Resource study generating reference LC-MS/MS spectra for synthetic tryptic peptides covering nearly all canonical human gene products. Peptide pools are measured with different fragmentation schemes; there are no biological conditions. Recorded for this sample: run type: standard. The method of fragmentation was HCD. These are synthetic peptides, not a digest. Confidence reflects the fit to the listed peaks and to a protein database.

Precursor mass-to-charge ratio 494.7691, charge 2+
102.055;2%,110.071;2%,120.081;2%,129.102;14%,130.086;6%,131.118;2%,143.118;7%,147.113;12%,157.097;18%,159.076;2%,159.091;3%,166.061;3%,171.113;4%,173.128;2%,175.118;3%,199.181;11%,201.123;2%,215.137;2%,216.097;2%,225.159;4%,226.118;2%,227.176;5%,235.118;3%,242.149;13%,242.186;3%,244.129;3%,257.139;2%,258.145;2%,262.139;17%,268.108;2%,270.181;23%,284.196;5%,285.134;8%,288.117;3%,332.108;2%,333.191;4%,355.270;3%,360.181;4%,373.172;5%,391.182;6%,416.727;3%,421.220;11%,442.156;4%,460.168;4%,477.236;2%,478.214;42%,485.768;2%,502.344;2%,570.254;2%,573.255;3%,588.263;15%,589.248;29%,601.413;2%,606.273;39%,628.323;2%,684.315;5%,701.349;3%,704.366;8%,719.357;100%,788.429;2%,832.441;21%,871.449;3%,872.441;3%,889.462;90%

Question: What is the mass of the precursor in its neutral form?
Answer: With 1.00728 as the proton mass, (m/z − 1.00728) × 2 = 987.524 Da.

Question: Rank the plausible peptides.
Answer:
* VGILQSEDK: 99%

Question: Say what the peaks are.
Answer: 719.357 (y6) | 889.462 (y8) | 478.214 (y4) | 606.273 (y5) | 589.248 (y5-NH3) | 270.181 (b3) | 832.441 (y7) | 157.097 (b2) | 262.139 (y2) | 588.263 (y5-H2O) | 129.102 (a2) | 242.149 (internal LQ) | 147.113 (y1) | 199.181 (internal IL-CO) | 143.118 (internal GI-CO) | 391.182 (y3) | 130.086 (y1-NH3) | 227.176 (internal IL) | 284.196 (internal GIL) | 373.172 (y3-H2O) | 360.181 (y6++) | 171.113 (internal GI) | 460.168 (internal QSED) | 244.129 (y2-H2O) | 701.349 (y6-H2O) | 242.186 (a3) | 872.441 (y8-NH3) | 871.449 (y8-H2O) | 416.727 (y7++) | 332.108 (internal SED) | 216.097 (internal QS) | 102.055 (imm(E)) | 485.768 (parent-H2O++)